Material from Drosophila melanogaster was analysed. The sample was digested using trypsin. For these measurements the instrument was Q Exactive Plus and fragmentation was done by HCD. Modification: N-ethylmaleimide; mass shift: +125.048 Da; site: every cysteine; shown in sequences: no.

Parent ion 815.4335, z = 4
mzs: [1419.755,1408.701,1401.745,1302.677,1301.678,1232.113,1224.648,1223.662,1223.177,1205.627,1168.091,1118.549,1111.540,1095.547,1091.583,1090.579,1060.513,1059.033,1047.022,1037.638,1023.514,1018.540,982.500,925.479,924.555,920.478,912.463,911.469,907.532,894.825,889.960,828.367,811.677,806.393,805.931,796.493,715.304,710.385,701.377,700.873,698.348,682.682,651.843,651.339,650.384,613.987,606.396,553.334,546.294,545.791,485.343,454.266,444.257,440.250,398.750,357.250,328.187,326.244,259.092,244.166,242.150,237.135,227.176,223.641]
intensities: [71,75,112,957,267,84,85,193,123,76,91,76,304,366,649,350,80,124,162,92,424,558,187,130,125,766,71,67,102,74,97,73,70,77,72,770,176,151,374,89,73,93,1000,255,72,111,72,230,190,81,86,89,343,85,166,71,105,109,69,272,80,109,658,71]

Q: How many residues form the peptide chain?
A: Peptide length = 29 residues.

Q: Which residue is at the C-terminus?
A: K = lysine.

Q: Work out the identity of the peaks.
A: y(2) +PK = 244.166 | y(3) +L = 357.250 | y(4) +K = 485.343 | y(7) +PVD = 796.493 | y(7)^2 = 398.750 | y(8) +Q = 924.555 | y(9) +L = 1037.638 | y(16)^2 = 920.478 | y(16)^3 = 613.987 | y(18)^2 +PV = 1018.540 | y(22)^2 = 1223.177 | b(6) = 715.304 | b(10) = 1095.547 | b(13) +KPV = 1419.755 | b(13)^2 = 710.385 | b(16)^2 +PFD = 889.960 | b(17)^2 +A = 925.479 | b(18)^2 +N = 982.500 | b(19)^2 +E = 1047.022 | b(19)^3 = 698.348 | b(20)^2 +E = 1111.540 | b(21)^2 +L = 1168.091 | b(22)^2 +Q = 1232.113 | y(8)-NH3 = 907.532 | y(8)-NH3^2 = 454.266 | y(16)-H2O^2 = 911.469 | b(11)-H2O = 1205.627 | b(12)-H2O = 1302.677 | b(12)-H2O^2 = 651.843 | b(13)-H2O = 1401.745 | b(13)-H2O^2 = 701.377 | internal VH = 237.135 | internal LQ = 242.150 | internal EE = 259.092 | internal PVDK = 440.250 | internal PVDKL = 553.334 | internal PALKPV = 606.396 | internal PVDKLP = 650.384

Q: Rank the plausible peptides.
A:
1. GYEEVHVPALKPVPFDANEELQPVDKLPK 99%

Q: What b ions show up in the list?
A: b6, b10, b13, b16, b17, b18, b19, b20, b21 and b22.

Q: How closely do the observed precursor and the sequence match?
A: theoretical_mz=815.4316; error=+2.3 ppm.